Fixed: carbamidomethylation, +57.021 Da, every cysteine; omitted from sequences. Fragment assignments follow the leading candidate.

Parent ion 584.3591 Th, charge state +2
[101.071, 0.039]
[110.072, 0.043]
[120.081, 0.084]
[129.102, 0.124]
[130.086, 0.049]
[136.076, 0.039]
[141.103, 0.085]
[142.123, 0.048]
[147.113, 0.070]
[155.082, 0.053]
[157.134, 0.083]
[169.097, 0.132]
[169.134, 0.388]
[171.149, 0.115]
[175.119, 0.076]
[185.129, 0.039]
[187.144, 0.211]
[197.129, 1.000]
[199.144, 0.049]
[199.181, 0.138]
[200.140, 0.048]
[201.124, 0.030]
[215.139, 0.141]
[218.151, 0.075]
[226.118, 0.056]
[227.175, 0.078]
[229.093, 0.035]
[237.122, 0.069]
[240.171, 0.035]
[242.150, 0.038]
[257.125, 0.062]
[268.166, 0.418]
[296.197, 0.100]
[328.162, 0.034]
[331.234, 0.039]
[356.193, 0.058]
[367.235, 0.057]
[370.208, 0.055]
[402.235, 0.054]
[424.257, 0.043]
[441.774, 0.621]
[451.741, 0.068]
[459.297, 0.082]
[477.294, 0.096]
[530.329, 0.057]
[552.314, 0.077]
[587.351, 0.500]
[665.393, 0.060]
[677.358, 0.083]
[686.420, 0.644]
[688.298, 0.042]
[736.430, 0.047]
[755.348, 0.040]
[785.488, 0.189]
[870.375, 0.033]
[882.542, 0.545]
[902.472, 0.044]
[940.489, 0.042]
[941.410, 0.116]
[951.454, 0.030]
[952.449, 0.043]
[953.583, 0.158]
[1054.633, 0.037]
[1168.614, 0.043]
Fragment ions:
197.129: b2-H2O
686.420: y8
441.774: y10++
882.542: y10
587.351: y7
268.166: b3-H2O
187.144: a2
785.488: y9
953.583: y11
215.139: b2
169.097: internal-AP
129.102: y1-H2O
171.149: internal-VV-CO
296.197: internal-PVV
477.294: y11++
141.103: internal-AP-CO
157.134: internal-AI-CO
459.297: y5
218.151: y2
147.113: y1
257.125: internal-GAGA
367.235: internal-APVV
530.329: y6
130.086: y1-NH3
199.144: internal-VV
200.140: y2-H2O
424.257: internal-PVVGA
331.234: y3
185.129: internal-AI
242.150: internal-GAI
1054.633: y12
201.124: y2-NH3
Proposed peptide: LTAPVVGAGAIAK
Conf.: 99%
Next best: none close
Mods: none
Chemical formula: C53H94N14O15
Monoisotopic mass: 1166.7023 Da
Precursor mass error: +1.1 ppm
Source protein: Chorismate synthase (aroC, Q2SVC0)
Observed mass: 1166.704 Da
Order not fixed by the main ion series: G9-A10

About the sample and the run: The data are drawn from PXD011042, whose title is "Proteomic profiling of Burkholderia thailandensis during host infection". The study's record names Homo sapiens and Burkholderia thailandensis. Experimental condition: extract: total lysate (input); fraction: gel band 9. Digested with trypsin. What were the spectra measured on? Q Exactive.